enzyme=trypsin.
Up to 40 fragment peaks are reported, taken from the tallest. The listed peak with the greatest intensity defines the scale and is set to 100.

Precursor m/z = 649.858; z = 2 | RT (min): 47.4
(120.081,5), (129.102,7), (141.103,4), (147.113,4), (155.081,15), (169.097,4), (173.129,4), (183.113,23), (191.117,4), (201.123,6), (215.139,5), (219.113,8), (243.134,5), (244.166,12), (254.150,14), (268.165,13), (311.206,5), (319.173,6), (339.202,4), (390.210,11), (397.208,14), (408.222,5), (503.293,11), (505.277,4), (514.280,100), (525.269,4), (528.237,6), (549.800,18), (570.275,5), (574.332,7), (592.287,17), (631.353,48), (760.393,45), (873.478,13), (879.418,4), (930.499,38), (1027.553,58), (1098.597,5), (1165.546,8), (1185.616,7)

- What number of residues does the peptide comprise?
  Its length is 14 residues.

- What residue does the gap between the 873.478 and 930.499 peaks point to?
  Taking the difference yields 57.021, in agreement with glycine (G), residue mass 57.021.

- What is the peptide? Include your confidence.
  ISAPGLEGAIAGSR, probability 99%

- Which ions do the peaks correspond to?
  141.103 -> internal-AP-CO, 155.081 -> internal-PG, 169.097 -> internal-AP, 173.129 -> a2, 183.113 -> b2-H2O, 201.123 -> b2, 215.139 -> internal-LE-CO, 243.134 -> internal-LE, 244.166 -> a3, 254.150 -> b3-H2O, 268.165 -> internal-PGL, 319.173 -> y3, 339.202 -> internal-APGL, 390.210 -> y4, 397.208 -> internal-PGLE, 408.222 -> b5-H2O, 503.293 -> y5, 505.277 -> y11-H2O++, 514.280 -> y11++, 525.269 -> internal-PGLEGA, 549.800 -> y12++, 574.332 -> y6, 631.353 -> y7, 760.393 -> y8, 873.478 -> y9, 930.499 -> y10, 1027.553 -> y11, 1098.597 -> y12, 1185.616 -> y13

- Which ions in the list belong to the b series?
  b2.

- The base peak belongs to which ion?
  The signal at m/z 514.280 corresponds to y11++, namely the last 11 residues (PGLEGAIAGSR), charge 2+.